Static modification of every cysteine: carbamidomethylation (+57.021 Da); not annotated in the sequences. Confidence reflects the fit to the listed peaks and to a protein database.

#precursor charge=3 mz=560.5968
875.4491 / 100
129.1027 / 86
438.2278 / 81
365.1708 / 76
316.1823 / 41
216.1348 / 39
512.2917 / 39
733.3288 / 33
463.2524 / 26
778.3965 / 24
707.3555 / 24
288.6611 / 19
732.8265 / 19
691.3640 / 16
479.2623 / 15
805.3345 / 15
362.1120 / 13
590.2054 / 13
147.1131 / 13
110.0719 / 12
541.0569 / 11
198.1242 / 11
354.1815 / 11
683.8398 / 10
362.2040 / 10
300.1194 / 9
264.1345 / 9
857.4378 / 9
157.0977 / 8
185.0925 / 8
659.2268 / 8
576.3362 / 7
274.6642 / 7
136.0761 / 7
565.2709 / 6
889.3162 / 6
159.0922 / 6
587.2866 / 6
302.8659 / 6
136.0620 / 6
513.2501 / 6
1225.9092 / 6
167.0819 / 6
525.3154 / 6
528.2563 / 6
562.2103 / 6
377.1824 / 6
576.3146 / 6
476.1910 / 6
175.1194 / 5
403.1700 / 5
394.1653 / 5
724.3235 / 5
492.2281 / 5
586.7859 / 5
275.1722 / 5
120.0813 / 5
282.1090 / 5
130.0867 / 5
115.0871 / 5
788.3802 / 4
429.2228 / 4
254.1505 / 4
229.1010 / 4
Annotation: 147.1131 [y1+ +K], 275.1722 [y2+ +Q], 362.2040 [y3+ +S], 463.2524 [y4+ +T], 576.3362 [y5+ +I], 691.3640 [y6+ +D], 778.3965 [y7+ +S], 875.4491 [y8+ +P], 438.2278 [y8++], 732.8265 [y13++], 216.1348 [b2+ +SK], 157.0977 [b3++ +P], 805.3345 [b7+], 403.1700 [b7++], 129.1027 [y1-H2O+], 130.0867 [y1-NH3+], 857.4378 [y8-H2O+], 429.2228 [y8-H2O++], 586.7859 [y11-H3PO4++], 683.8398 [y13-H3PO4++], 198.1242 [b2-H2O+], 479.2623 [b5-H3PO4+], 576.3146 [b6-H3PO4+], 288.6611 [b6-H3PO4++], 707.3555 [b7-H3PO4+], 354.1815 [b7-H3PO4++], 394.1653 [b7-H2O++], 167.0819 [int PS-H2O], 185.0925 [int PS], 229.1010 [int PM], 282.1090 [int PSD-H2O], 300.1194 [int PSD], 362.1120 [int PPS[Phospho]], 590.2054 [int PPS[Phospho]PM], 587.2866 [y11-H3PO4++ 13C], 733.3288 [y13++ 13C]
Candidates, best first:
  SKPPS[Phospho]PMPSDITSQK | 0.99
Molecular formula: C68H115N18O27PS
Calculated mass: 1678.7637 Da
Explained intensity: 68%
Backbone bonds with an ion: 10 of 14
Organism: Homo sapiens
Specificity: one end was not made by the enzyme

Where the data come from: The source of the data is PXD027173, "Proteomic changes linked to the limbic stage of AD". The sample was obtained from Homo sapiens. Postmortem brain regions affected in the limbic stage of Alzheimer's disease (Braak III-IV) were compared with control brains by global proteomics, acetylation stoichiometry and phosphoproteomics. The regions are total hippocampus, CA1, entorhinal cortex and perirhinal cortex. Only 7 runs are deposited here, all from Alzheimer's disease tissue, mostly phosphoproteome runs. enzyme=trypsin. The measurements used Q Exactive HF as the mass spectrometer and HCD for fragmentation.